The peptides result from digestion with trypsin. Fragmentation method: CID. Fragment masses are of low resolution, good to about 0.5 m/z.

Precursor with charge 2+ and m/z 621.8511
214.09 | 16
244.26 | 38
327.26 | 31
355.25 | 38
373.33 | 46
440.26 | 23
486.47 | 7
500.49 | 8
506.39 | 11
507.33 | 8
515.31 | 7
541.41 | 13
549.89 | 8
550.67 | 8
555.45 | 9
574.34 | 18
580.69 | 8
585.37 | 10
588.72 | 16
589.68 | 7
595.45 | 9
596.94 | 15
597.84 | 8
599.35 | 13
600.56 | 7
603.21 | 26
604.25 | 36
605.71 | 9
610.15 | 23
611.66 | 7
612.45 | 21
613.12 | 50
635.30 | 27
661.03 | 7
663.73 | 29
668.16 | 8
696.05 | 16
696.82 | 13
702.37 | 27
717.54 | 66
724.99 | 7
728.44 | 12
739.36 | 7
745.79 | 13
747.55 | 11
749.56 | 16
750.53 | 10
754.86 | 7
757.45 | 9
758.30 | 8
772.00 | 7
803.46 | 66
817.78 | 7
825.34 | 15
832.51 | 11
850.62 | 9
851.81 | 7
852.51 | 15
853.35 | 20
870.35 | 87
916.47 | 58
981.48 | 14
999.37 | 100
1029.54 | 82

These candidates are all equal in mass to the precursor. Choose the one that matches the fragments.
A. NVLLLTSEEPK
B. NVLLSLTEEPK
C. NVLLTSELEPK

C, peptide NVLLTSELEPK.

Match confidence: secure
Peak identities:
244.26  y2
373.33  y3
486.47  y4
702.37  y6
803.46  y7
916.47  y8
1029.54  y9
515.31  y9(2+)
214.09  b2
327.26  b3
440.26  b4
541.41  b5
757.45  b7
870.35  b8
999.37  b9
739.36  b7-H2O
852.51  b8-H2O
853.35  b8-NH3
981.48  b9-H2O
613.12  prec-H2O(2+)